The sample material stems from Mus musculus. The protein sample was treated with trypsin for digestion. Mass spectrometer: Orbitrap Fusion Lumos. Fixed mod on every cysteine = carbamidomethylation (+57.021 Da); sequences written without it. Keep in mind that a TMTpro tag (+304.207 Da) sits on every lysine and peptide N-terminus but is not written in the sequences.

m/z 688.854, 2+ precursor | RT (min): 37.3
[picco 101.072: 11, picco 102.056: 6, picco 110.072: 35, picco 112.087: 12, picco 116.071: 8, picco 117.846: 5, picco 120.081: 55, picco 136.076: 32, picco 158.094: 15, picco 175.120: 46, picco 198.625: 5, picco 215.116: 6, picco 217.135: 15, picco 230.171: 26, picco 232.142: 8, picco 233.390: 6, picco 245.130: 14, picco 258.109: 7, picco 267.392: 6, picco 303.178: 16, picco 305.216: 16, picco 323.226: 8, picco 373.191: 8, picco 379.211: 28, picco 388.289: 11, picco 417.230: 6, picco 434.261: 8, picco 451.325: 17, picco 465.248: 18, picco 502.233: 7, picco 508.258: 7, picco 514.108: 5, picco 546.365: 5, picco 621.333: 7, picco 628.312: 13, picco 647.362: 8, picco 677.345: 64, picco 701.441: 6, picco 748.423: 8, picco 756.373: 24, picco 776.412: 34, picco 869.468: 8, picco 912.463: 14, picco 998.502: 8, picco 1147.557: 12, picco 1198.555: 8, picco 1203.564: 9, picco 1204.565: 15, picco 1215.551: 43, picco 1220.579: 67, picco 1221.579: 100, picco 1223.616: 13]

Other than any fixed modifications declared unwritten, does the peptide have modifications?
No, none to report.

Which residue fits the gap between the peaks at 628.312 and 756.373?
Difference 128.061, in line with glutamine (Q) (residue mass 128.059).

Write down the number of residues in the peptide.
It has 8 residues.

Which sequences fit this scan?
CYQLEFGR
Posterior probability: 0.99
Competing matches: none in contention

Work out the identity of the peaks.
immonium Q at 101.072, immonium E at 102.056, immonium R-NH3 at 112.087, immonium F at 120.081, immonium Y at 136.076, y1-NH3 at 158.094, y1 at 175.120, y2-NH3 at 215.116, y2 at 232.142, intact tag at 305.216, y3 at 379.211, b1 at 465.248, y4 at 508.258, y5 at 621.333, b2 at 628.312, b3 at 756.373, y7 at 912.463, b5 at 998.502

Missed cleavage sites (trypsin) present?
Missed sites: 0.

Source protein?
Annexin A7 (Anxa7, Q07076), residues 273 to 280.

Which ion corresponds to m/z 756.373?
Ion: b3. m/z: 756.373. Corresponds to the first 3 residues (CYQ), charge 1+.